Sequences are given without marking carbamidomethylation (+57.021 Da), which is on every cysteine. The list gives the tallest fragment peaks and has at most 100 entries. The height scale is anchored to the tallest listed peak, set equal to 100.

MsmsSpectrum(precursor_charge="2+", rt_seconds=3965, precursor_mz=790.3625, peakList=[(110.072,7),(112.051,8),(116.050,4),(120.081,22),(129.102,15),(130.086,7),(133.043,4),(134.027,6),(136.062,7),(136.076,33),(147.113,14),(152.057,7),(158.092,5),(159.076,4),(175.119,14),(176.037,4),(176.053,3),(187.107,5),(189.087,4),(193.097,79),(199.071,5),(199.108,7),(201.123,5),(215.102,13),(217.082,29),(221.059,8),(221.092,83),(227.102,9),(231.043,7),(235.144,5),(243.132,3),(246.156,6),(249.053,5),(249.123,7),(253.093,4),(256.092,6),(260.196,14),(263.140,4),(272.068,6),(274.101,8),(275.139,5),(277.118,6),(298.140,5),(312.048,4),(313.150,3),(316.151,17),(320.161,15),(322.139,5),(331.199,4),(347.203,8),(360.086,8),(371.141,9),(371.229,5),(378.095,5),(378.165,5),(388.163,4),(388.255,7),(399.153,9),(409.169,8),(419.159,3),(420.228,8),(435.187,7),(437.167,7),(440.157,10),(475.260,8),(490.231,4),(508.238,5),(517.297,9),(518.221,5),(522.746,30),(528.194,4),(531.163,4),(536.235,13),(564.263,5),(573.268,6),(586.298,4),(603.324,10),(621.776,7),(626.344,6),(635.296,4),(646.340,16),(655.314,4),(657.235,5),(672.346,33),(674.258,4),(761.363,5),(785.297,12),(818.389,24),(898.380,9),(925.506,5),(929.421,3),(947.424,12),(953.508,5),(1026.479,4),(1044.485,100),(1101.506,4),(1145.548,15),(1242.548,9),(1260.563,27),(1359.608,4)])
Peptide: GYVDTPEGDEEQLK
Confidence: 0.99
Cleavages seen: 12 of 13 | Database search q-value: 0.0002 | Source protein: Cathepsin L-like (cpl-1, O45734) | Residues: 230-243 | Taxon: Caenorhabditis elegans | Precursor neutral mass: 1578.710 Da | Order not fixed by the main ion series: G1-Y2
Fragment assignments: 147.11 is y1 | 260.20 is y2 | 388.26 is y3 | 517.30 is y4 | 646.34 is y5 | 761.36 is y6 | 818.39 is y7 | 947.42 is y8 | 1044.49 is y9 | 522.75 is y9 2+ | 573.27 is y10 2+ | 1260.56 is y11 | 221.09 is b2 | 320.16 is b3 | 435.19 is b4 | 536.24 is b5 | 129.10 is y1-H2O | 130.09 is y1-NH3 | 371.23 is y3-NH3 | 929.42 is y8-H2O | 1026.48 is y9-H2O | 564.26 is y10-H2O 2+ | 1242.55 is y11-H2O | 621.78 is y11-H2O 2+ | 518.22 is b5-H2O | 193.10 is a2 | 508.24 is a5 | 187.11 is int VD-CO | 189.09 is int DT-CO | 199.07 is int DT-H2O | 199.11 is int TP | 215.10 is int VD | 217.08 is int DT | 227.10 is int PE | 235.14 is int YV-CO | 263.14 is int YV | 298.14 is int VDT-H2O | 316.15 is int VDT | 378.17 is int YVD | 399.15 is int PEGD | 528.19 is int PEGDE | 657.24 is int PEGDEE | 136.08 is immonium Y

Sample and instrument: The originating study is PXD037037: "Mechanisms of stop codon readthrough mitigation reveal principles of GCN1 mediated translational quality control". Species in the dataset: Caenorhabditis elegans and Homo sapiens. The protease here was trypsin. Fragmentation by HCD; spectra measured on Q Exactive HF.